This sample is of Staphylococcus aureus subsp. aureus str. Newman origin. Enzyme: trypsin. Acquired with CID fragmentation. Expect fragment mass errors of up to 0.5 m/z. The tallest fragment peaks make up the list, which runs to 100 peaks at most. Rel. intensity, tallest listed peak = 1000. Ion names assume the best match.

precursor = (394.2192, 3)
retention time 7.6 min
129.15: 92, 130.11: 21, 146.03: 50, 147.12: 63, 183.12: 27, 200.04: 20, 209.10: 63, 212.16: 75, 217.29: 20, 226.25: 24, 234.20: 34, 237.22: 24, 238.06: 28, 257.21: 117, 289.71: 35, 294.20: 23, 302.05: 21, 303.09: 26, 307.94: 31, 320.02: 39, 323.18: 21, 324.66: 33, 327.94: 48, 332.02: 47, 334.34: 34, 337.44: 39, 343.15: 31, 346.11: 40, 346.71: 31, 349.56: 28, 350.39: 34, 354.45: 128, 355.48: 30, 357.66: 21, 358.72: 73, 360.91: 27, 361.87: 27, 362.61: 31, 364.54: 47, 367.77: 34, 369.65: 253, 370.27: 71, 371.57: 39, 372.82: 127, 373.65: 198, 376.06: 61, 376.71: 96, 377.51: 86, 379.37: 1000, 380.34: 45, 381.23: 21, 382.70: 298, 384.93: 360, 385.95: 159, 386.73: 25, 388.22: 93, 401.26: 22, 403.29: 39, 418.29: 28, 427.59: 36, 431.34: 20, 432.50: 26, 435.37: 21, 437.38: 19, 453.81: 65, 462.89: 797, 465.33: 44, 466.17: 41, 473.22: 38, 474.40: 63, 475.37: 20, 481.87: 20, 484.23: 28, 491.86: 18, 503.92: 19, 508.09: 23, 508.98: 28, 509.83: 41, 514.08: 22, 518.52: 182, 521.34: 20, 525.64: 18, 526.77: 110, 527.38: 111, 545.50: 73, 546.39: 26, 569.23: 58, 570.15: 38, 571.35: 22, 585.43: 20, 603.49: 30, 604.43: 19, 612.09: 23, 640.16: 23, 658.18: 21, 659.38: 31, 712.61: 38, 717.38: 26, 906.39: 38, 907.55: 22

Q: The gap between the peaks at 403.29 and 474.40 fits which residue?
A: The residue matching the gap of 71.11 is alanine (A), residue mass 71.04.

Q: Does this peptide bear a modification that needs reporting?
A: Yes, as follows: carbamidomethylation on the N-terminus.

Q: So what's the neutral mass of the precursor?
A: Multiplying (m/z − 1.00728) by 3 gives a neutral mass of 1179.636 Da.

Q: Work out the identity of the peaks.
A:
* 147.12 = y1 +K
* 403.29 = y4 +GAK
* 474.40 = y5 +A
* 603.49 = y6 +E
* 462.89 = y9++ +AHI
* 526.77 = y10++ +Q
* 257.21 = b2 +[Carbamidomethyl]-AQ
* 465.33 = b4 +AH
* 354.45 = b6++ +IE
* 388.22 = prec-H2O+++
* 475.37 = y5 iso1

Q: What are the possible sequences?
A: [Carbamidomethyl]-AQAHIEAGAKK
Certainty: fairly confident, 85%